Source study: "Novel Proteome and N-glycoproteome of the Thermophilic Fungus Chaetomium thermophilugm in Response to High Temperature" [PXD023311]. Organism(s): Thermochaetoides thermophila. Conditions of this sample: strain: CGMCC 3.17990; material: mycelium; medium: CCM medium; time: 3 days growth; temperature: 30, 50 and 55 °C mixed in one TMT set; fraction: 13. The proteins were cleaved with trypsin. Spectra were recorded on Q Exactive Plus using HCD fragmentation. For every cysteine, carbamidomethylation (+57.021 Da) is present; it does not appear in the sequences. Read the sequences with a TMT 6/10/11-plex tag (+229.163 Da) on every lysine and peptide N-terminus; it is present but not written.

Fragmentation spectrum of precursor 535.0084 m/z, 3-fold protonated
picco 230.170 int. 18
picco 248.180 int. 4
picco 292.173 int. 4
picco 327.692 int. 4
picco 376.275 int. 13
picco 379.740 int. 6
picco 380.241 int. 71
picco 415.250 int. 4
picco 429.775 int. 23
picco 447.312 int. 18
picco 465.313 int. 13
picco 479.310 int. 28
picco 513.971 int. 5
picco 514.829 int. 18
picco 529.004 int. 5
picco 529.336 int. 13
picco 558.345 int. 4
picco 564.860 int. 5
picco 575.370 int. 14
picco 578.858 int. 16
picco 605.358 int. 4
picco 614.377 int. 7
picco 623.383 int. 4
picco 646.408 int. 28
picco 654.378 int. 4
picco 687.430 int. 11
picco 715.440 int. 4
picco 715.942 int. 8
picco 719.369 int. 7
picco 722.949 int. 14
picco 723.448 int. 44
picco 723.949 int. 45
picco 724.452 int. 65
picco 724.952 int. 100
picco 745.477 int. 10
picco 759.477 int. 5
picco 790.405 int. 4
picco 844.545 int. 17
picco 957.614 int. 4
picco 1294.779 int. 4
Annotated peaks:
230.170 → cleaved tag
376.275 → y1
380.241 → b3++
429.775 → b4++
447.312 → y2
479.310 → b5++
514.829 → b6++
529.004 → prec-H2O+++
529.336 → prec-NH3+++
558.345 → y3-NH3
575.370 → y3
578.858 → b7++
614.377 → b8++
646.408 → y4
745.477 → y5
759.477 → b3
844.545 → y6
957.614 → b5
Best candidate: GKDVVAQAK
Conf.: 99%
Other contenders: -
Calculated monoisotopic mass: 1602.0073 Da; Error: -2.5 ppm; Explained intensity: 46%; Backbone bonds with an ion: 6 of 8; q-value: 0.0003; Protein's organism: Chaetomium thermophilum; Neutral mass: 1602.003 Da; Stretches of unproven order: G1-D3